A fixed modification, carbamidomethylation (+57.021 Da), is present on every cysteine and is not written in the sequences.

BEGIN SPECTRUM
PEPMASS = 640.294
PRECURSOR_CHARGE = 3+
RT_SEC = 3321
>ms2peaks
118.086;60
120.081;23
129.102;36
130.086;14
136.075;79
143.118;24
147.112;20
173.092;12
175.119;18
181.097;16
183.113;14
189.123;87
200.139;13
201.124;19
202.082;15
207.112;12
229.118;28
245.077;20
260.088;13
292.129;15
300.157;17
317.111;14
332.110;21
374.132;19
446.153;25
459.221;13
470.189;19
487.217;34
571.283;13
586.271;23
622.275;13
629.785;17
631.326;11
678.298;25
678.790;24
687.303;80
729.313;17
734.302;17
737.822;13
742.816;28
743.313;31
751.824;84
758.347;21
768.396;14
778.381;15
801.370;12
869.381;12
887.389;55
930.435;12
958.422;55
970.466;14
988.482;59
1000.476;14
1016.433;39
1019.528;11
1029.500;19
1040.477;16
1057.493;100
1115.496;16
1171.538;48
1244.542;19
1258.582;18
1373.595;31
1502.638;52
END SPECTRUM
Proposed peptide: SGDNLN[+0.9840]REAVNSDEVEAV
How sure: 98%
PTMs: deamidation on N6; Calculated mass: 1917.8552 Da; Explained intensity: 65%; Bond coverage: 13 of 17; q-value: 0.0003; Species: Pisum sativum; Neutral mass: 1917.860 Da
Explained peaks: b10 (1057.49), y2 (189.12), b14^2 (751.82), b13^2 (687.30), y1 (118.09), b8 (887.39), b9 (958.42), b14 (1502.64), b11 (1171.54), b5 (487.22), b13 (1373.60), b14-NH3^2 (743.31), internal-LN[+0.9840] (229.12), b14-H2O^2 (742.82), internal-NSDE (446.15), b13-H2O^2 (678.30), b13-NH3^2 (678.79), b11^2 (586.27), internal-SDE (332.11), b7 (758.35), internal-DE (245.08), internal-LN[+0.9840]-CO (201.12), b5-NH3 (470.19), a10 (1029.50), b4 (374.13), b12^2 (629.79), y3-H2O (300.16), b10-NH3 (1040.48), internal-NS (202.08), internal-NSD (317.11), a5 (459.22), b3 (260.09), b8-H2O (869.38), a9 (930.44)

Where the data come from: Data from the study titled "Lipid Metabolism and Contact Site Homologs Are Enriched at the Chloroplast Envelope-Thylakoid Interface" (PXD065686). The sample was prepared from Lathyrus oleraceus. The sample: material: chloroplast membrane fraction; extract: sucrose gradient membrane fraction, in-gel tryptic digest. Protein digestion was performed with trypsin. Instrument: Orbitrap Eclipse.